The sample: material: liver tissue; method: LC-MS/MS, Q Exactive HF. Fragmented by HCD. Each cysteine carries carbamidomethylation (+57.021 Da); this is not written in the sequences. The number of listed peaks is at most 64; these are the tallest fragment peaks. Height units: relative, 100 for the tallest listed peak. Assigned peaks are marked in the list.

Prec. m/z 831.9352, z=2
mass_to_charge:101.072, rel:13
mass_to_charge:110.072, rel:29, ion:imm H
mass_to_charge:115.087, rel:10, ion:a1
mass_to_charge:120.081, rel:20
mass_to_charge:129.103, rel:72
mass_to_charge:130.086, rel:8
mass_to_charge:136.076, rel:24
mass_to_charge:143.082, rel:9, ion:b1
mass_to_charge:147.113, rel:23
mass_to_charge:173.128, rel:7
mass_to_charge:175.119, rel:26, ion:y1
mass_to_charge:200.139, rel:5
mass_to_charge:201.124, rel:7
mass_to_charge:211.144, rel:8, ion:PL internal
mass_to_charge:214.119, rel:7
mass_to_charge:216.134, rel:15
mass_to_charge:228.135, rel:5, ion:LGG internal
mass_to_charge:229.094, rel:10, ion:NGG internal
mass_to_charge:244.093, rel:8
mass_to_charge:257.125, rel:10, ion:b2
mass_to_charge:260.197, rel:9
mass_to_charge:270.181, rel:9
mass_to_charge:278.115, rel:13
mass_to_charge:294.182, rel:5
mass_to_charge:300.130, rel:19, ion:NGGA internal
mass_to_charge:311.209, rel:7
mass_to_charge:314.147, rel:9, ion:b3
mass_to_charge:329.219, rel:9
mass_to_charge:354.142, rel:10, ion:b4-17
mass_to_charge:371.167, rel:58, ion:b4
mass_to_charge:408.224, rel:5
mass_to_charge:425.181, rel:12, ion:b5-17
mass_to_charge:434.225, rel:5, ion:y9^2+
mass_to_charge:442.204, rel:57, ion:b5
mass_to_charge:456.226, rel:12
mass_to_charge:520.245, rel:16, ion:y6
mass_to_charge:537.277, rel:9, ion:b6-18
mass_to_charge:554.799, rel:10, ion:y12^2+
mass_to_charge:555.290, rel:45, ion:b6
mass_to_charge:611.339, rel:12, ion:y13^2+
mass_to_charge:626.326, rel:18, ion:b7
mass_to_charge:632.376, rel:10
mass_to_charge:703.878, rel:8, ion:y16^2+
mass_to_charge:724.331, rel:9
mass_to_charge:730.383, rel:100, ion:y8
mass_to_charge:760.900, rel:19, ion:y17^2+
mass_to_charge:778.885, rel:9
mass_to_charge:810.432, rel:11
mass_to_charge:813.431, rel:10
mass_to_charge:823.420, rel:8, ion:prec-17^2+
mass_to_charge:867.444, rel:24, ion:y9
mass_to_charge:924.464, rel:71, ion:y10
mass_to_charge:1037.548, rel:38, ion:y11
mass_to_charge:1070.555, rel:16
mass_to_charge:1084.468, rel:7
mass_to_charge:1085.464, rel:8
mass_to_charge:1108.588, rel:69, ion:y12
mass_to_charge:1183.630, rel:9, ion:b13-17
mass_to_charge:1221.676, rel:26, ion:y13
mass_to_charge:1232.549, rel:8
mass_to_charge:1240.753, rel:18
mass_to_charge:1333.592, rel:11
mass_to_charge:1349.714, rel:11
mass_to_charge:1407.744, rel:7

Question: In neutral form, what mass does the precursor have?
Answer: Evaluating 2 × (m/z − 1.00728) gives 1661.856 Da.

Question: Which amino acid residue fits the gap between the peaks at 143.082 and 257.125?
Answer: The distance between the peaks is 114.043, which fits the residue mass of asparagine (N), 114.043.

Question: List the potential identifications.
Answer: (+43.01)-VNGGAIALGHPLGGSGSR
Confidence in the match: almost certain

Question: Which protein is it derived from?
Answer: 3-ketoacyl-CoA thiolase, mitochondrial (ACAA2, P42765), residues 343 to 360.